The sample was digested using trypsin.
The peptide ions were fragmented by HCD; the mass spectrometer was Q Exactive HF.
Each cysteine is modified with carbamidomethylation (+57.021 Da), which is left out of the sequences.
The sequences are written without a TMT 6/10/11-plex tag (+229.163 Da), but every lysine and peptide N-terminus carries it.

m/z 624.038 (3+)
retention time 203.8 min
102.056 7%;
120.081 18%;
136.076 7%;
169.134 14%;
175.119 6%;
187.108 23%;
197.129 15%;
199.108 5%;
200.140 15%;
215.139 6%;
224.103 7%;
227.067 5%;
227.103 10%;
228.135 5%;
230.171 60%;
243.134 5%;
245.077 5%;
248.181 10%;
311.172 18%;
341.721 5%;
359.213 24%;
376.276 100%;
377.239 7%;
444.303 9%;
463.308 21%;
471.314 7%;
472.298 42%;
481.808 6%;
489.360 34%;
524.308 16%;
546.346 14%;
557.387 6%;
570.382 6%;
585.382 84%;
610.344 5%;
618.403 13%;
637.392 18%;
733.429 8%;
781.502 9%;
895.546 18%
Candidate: EILPVNIEDELK 0.99
Modifications: only the fixed ones
Chemical formula: C79[13C]8H146N16[15N]2O26
Monoisotopic mass: 1869.0865 Da
Backbone bonds with an ion: 9 of 11
Precursor neutral mass: 1869.092 Da
Ion assignments: 376.276 -> y1+, 489.360 -> y2+, 618.403 -> y3+, 733.429 -> y4+, 359.213 -> b1+, 472.298 -> b2+, 585.382 -> b3+, 781.502 -> b5+, 895.546 -> b6+, 444.303 -> a2+, 557.387 -> a3+, 169.134 -> internal PV-CO, 197.129 -> internal PV, 200.140 -> internal NI-CO, 215.139 -> internal IE-CO, 227.067 -> internal ED-H2O, 228.135 -> internal NI, 243.134 -> internal IE, 245.077 -> internal ED, 311.172 -> internal PVN, 102.056 -> imm(E), 230.171 -> cleaved tag